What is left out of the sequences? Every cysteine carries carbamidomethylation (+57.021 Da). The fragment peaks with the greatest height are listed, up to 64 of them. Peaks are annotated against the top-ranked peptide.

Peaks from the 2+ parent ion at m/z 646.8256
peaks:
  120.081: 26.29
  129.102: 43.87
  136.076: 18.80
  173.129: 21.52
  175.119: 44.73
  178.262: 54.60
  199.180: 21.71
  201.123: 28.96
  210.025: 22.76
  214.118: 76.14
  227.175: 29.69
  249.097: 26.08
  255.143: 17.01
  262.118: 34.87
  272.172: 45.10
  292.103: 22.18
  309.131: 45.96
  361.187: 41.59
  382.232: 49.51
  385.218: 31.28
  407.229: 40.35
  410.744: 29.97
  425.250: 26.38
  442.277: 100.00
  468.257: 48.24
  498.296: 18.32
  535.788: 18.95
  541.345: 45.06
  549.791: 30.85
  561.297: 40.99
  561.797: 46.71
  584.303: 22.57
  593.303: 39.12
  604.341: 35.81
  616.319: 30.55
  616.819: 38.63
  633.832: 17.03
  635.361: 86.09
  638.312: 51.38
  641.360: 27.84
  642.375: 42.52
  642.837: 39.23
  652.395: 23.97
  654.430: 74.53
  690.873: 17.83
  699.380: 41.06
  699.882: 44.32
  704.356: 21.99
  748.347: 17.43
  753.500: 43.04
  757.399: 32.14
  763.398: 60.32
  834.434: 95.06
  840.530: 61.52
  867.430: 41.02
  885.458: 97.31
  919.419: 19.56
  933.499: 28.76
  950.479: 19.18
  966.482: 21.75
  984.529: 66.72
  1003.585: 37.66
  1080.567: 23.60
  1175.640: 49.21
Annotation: 175.119 y1 +R | 272.172 y2 +P | 642.375 y5 +WAI | 757.399 y6 +D | 885.458 y7 +Q | 984.529 y8 +V | 561.297 y9++ +H | 309.131 b2 +(+43.01)-QH | 255.143 y2-NH3 | 292.103 b2-NH3 | 638.312 precursor-NH3++ | 561.797 y9++ isotope
Plausible peptides: {"(+43.01)-QHVQDWAIPR": 0.85}
Modifications: carbamylation on the N-terminus | Chemical formula: C57H85N19O16 | Calculated mass: 1291.6422 Da | Precursor error: -4.3 ppm | Share of listed intensity explained: 22% | Bonds covered: 7 of 9 | Protein: L-gulonolactone oxidase (Gulo, P58710) | Position in protein: 304-313

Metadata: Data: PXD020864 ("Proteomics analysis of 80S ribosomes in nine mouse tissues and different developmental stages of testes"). The analysed material came from Mus musculus. The proteins were cleaved with trypsin. MS/MS on Orbitrap Fusion Lumos, fragmentation by HCD.